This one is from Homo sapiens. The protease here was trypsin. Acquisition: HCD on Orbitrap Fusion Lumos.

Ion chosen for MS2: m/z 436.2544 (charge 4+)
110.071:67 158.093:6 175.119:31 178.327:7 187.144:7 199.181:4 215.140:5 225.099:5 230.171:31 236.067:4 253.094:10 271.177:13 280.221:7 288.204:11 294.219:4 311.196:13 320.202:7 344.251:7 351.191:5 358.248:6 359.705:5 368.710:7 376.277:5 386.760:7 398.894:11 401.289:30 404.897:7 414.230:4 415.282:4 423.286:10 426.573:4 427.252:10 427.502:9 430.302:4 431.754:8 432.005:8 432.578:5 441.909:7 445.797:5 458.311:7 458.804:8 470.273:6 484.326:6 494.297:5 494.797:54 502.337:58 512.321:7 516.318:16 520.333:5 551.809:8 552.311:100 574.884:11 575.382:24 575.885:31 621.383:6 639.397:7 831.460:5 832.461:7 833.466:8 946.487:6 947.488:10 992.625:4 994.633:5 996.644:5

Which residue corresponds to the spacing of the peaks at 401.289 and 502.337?
The gap amounts to 101.048; the matching residue is threonine (T) at residue mass 101.048.

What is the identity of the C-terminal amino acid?
Arginine, symbol R.

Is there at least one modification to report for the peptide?
Yes; a TMT 6/10/11-plex tag on the N-terminus and a TMT 6/10/11-plex tag on K1.

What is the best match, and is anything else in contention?
[+229.1629]-K[+229.1629]GAGTDDHTLIR (confidence 99%)

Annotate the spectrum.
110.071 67 H immonium
158.093 6 y1-17
175.119 31 y1
178.327 7 unknown
187.144 7 int(TL-28)
199.181 4 unknown
215.140 5 int(TL)
225.099 5 int(DH-28)
230.171 31 tag ion
236.067 4 unknown
253.094 10 int(DH)
271.177 13 y2-17
280.221 7 unknown
288.204 11 y2
294.219 4 b1^2+
311.196 13 y5-18^2+
320.202 7 y5^2+
344.251 7 unknown
351.191 5 unknown
358.248 6 b3^2+
359.705 5 unknown
368.710 7 y6-18^2+
376.277 5 unknown
386.760 7 b4^2+
398.894 11 unknown
401.289 30 y3
404.897 7 unknown
414.230 4 b8^3+
415.282 4 unknown
423.286 10 unknown
426.573 4 unknown
427.252 10 unknown
427.502 9 unknown
430.302 4 unknown
431.754 8 p-18^4+
432.005 8 p-17^4+
432.578 5 unknown
441.909 7 unknown
445.797 5 unknown
458.311 7 unknown
458.804 8 unknown
470.273 6 unknown
484.326 6 y4-18
494.297 5 unknown
494.797 54 b6^2+
502.337 58 y4
512.321 7 unknown
516.318 16 unknown
520.333 5 unknown
551.809 8 unknown
552.311 100 b7^2+
574.884 11 unknown
575.382 24 unknown
575.885 31 unknown
621.383 6 y5-18
639.397 7 y5
831.460 5 unknown
832.461 7 unknown
833.466 8 unknown
946.487 6 unknown
947.488 10 unknown
992.625 4 unknown
994.633 5 unknown
996.644 5 unknown